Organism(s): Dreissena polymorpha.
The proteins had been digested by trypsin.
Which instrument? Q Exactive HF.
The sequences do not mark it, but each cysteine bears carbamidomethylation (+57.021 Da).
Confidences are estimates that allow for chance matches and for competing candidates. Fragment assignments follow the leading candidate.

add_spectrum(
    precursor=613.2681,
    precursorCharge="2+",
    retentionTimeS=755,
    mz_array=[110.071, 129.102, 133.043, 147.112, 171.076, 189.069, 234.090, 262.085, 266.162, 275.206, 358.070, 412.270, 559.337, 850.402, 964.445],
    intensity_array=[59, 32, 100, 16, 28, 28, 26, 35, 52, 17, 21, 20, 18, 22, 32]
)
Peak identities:
ion	m/z
y(1) +K	147.112
y(2) +K	275.206
y(3) +H	412.270
y(4) +F	559.337
y(6) +MC	850.402
y(7) +N	964.445
b(2) +CT	262.085
y(1)-H2O	129.102
a(1)	133.043
a(2)	234.090
internal HK	266.162
H immonium	110.071
First choice: CTNMCFHKK [almost certain, 99%]
Modifications: only the fixed ones; Chemical formula: C50H80N16O14S3; Error: +1.2 ppm; Intensity explained: 85%; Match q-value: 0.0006; Stretches of unproven order: C1-T2, M4-C5